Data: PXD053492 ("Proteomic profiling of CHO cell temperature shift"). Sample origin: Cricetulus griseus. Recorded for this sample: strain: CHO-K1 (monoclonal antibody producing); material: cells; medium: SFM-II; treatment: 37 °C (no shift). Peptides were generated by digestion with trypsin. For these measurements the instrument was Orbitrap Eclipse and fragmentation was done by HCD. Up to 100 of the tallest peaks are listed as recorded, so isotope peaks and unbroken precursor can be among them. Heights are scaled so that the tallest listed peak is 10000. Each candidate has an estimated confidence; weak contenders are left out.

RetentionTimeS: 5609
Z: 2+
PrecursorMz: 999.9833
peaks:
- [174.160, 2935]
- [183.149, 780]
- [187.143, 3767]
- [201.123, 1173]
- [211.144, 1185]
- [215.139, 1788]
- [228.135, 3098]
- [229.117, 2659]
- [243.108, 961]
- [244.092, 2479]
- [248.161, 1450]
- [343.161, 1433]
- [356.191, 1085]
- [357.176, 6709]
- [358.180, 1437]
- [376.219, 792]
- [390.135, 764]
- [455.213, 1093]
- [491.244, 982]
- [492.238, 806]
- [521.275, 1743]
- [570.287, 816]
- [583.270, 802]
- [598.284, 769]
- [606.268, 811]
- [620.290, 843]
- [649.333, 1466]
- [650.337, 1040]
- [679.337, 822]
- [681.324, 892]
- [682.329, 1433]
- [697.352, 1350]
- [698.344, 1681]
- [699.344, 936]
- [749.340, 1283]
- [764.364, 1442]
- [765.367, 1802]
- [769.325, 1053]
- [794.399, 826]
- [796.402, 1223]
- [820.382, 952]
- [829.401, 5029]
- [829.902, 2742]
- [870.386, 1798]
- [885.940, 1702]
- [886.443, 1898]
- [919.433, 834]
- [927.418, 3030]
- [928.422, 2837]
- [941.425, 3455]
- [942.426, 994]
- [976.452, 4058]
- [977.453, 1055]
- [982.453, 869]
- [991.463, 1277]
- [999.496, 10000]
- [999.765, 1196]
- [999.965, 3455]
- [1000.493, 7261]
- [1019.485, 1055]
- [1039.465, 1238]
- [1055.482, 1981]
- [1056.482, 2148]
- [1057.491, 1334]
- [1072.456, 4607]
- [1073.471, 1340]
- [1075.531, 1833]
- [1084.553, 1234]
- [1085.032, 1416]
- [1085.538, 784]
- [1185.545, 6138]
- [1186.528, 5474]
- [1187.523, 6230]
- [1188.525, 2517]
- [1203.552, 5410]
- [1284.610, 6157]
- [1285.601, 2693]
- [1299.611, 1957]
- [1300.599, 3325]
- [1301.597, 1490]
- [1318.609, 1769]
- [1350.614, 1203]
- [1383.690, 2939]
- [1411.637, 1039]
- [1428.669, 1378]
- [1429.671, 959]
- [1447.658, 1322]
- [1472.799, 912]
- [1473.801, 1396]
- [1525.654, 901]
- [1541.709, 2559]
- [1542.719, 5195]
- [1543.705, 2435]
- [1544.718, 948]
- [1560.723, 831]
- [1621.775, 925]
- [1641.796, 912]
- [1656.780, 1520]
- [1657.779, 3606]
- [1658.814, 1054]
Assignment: TIQDGTVVLMATYDDGATK
Assignment confidence: 99%
Modifications: none | Chemical formula: C85H139N21O32S | Calculated mass: 1997.9616 Da | Precursor mass error: -4.8 ppm | Explained intensity: 27% | Bond coverage: 13 of 18 | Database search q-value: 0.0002 | Source protein: FAM3 metabolism regulating signaling molecule C (Fam3c, G3IDN7) | Observed mass: 1997.952 Da
What each peak is:
ion	m/z
y2 +TK	248.161
y4 +GA	376.219
y5 +D	491.244
y6 +D	606.268
y7 +Y	769.325
y8 +T	870.386
y9 +A	941.425
y10 +M	1072.456
y11 +L	1185.545
y12 +V	1284.610
y13 +V	1383.690
y16 +DGT	1656.780
b2 +TI	215.139
y16-NH3++	820.382
b6-H2O	598.284
b7-H2O	697.352
b7-NH3	698.344
a2	187.143
prec-NH3++	991.463
DGA internal	244.092
IQD internal	357.176
IQD internal isotope	358.180
b7-NH3 isotope	699.344
y9 isotope	942.426